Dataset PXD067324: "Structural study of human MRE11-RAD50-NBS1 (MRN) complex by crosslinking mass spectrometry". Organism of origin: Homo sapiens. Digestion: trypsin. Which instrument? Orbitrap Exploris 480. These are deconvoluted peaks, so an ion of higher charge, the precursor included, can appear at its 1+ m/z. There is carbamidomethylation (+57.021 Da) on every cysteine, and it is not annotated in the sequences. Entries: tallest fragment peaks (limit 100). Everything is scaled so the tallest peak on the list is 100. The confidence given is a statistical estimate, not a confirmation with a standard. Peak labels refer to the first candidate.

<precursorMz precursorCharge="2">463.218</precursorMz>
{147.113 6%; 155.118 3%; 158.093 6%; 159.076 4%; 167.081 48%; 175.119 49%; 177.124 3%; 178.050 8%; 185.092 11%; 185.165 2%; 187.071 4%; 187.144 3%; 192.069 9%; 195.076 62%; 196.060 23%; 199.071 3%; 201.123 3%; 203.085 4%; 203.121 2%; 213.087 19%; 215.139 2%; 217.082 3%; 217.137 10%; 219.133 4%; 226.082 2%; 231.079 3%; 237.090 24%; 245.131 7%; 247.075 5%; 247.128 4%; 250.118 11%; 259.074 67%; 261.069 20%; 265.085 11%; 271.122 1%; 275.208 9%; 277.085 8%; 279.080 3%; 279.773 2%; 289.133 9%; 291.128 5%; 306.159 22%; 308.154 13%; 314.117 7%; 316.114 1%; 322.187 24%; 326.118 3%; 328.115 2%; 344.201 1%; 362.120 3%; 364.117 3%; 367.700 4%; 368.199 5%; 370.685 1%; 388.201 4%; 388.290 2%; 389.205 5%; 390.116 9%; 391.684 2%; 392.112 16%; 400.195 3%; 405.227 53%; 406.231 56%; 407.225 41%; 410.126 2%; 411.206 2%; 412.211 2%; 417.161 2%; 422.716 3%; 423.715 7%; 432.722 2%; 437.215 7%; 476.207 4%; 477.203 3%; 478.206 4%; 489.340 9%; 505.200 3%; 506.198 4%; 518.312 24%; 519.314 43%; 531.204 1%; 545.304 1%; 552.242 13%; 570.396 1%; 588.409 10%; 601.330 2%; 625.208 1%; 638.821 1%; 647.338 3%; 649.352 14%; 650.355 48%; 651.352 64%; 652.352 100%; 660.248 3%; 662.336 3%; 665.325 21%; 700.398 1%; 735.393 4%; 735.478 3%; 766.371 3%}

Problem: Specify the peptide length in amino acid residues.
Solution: Number of residues: 7.

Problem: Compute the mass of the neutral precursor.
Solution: Multiplying (m/z − 1.00728) by 2 gives a neutral mass of 924.421 Da.

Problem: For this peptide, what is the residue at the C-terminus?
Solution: Arginine, R.

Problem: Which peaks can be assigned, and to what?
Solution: y(1) +R = 175.119 | y(2) +M = 306.159 | y(3) +V = 405.227 | y(4) +I = 518.312 | y(5) +M = 649.352 | b(2) +EM(+15.99) = 277.085 | y(1)-NH3 = 158.093 | y(2)-NH3 = 289.133 | y(3)-NH3 = 388.201 | b(2)-CH4SO = 213.087 | b(2)-H2O = 259.074 | b(3)-H2O = 390.116 | internal MIV = 344.201

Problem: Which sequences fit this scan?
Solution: EM(+15.99)MIVMR
Confidence: 0.99

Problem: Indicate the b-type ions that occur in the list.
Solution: b2.